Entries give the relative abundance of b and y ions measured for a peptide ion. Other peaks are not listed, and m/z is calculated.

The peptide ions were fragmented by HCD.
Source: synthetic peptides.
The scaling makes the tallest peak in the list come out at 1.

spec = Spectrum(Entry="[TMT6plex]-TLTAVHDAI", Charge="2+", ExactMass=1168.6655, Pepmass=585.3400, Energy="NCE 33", mzs=np.array([132.1019,331.2179,426.7607,444.3019,455.2249,484.2741,519.7927,545.3496,554.2933,616.3867,715.4551,852.5141]), intensities=np.array([0.01,0.01,0.24,0.02,0.12,1.00,0.36,0.04,0.01,0.26,0.51,0.02]), assignment=["y1","b1","b6^2+","b2","y4","b7^2+","b8^2+","b3","y5","b4","b5","b6"])

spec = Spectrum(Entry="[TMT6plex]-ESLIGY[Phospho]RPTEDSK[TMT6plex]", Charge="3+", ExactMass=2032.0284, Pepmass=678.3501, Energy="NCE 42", mzs=np.array([359.2128,376.2757,446.2448,453.2425,463.3078,559.3289,564.7863,578.3347,672.4130,681.3186,707.3773,728.3577,729.4344,737.8607,785.8712,794.4027,808.4250,837.9187,905.4777,972.4641]), intensities=np.array([0.49,0.28,0.47,0.07,1.00,0.67,0.24,0.37,0.39,0.09,0.28,0.07,0.33,0.13,0.28,0.04,0.18,0.12,0.49,0.13]), assignment=["b1","y1","b2","y6^2+","y2","b3","b7^2+","y3","b4","y9^2+","y4","b10^2+","b5","y10^2+","b11^2+","y11^2+","y5","y12^2+","y6","b6"])

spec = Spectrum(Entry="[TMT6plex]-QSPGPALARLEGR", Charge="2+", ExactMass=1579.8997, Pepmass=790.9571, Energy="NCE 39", mzs=np.array([175.1190,232.1404,358.2288,361.1830,445.2608,474.2671,491.7932,542.3136,554.3273,568.8304,599.3350,612.3464,630.3682,675.3906,703.9013,767.4249,814.4894,880.5090,951.5461,982.5792,1039.6007,1136.6534,1223.6855,1349.7739]), intensities=np.array([0.25,0.56,1.00,0.05,0.67,0.12,0.02,0.01,0.12,0.17,0.18,0.09,0.02,0.13,0.09,0.25,0.02,0.10,0.07,0.02,0.02,0.09,0.05,0.04]), assignment=["y1","y2","b1","y3","b2","y4","y9^2+","b3","b9^2+","y11^2+","b4","y12^2+","y5","b11^2+","b12^2+","b6","y7","b7","b8","y9","y10","y11","y12","b11"])